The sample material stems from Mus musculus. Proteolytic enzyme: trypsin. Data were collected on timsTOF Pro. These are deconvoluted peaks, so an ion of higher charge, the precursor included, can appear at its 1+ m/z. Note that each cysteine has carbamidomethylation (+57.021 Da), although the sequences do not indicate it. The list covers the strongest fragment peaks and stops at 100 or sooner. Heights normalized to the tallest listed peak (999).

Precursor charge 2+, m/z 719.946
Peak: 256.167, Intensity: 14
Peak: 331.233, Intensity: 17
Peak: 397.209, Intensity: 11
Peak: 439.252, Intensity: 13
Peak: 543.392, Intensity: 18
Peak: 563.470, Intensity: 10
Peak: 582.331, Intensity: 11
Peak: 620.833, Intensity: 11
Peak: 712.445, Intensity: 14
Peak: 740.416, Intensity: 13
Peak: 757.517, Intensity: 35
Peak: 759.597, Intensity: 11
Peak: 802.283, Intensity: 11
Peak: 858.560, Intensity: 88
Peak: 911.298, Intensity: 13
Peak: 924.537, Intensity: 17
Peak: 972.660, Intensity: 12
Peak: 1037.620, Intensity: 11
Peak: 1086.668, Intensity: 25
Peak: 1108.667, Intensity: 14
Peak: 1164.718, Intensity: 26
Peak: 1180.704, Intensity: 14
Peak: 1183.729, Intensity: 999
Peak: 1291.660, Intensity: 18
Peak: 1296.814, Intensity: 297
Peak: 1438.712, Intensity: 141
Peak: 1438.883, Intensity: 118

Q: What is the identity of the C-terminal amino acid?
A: That is lysine (K).

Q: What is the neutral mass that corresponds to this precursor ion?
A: 1437.877 Da = 2 × (m/z − 1.00728).

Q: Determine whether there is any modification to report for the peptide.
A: Yes. Modification(s): hydroxyisobutyrylation on K8.

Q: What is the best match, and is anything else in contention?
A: AALPDLTK[+86.0368]VIALK (very likely, 90%)

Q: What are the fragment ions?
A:
m/z 331.233: y3 +ALK
m/z 543.392: y5 +VI
m/z 757.517: y6 +K[+86.0368]
m/z 858.560: y7 +T
m/z 1086.668: y9 +DL
m/z 1183.729: y10 +P
m/z 1296.814: y11 +L
m/z 256.167: b3 +AAL
m/z 1108.667: b10
m/z 1438.883: prec
m/z 397.209: ALPD internal
m/z 439.252: LPDL internal
m/z 740.416: PDLTK[+86.0368]V internal

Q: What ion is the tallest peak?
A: The peak at m/z 1183.729 comes from y10, that is, the last 10 residues (PDLTKVIALK), charge 1+.

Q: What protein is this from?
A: DnaJ homolog subfamily C member 3 (Dnajc3, Q91YW3), residues 89 to 101.

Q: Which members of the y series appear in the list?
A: y3, y5, y6, y7, y9, y10 and y11.